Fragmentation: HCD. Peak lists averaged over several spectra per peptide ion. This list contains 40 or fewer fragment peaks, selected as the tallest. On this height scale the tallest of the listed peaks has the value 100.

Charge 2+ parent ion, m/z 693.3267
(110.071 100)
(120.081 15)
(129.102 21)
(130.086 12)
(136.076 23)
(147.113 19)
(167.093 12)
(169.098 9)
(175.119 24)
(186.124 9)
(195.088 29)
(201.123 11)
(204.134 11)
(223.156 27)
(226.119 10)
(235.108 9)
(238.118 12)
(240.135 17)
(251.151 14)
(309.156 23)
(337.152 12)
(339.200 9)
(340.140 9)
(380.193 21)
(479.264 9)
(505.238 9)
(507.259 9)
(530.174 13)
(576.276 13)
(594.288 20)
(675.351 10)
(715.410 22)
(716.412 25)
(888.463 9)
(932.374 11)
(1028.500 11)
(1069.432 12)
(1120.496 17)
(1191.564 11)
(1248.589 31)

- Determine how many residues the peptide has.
  It contains 12 residues.

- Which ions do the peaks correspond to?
  H immonium: 110.07
y11+: 1248.59
b2+: 195.09
Y immonium: 136.08
y1-H2O+: 129.10
y1+: 147.11
F immonium: 120.08
b9+: 1069.43
a2+: 167.09
y1-NH3+: 130.09
y2+: 204.13
y10+: 1191.56
y9+: 1028.50
b3-H2O+: 340.14
internal-YA: 235.11
y2-H2O+: 186.12

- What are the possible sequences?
  1. HGYAFNELDLGK and a sodium ion in place of a proton (+21.982 Da), position not fixed by the fragments | 0.99

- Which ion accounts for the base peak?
  The m/z 110.071 peak is H immonium, meaning the immonium ion of histidine.

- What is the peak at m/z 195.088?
  The ion b2+ gives the peak at m/z 195.088; it corresponds to the first 2 residues (HG), charge 1+.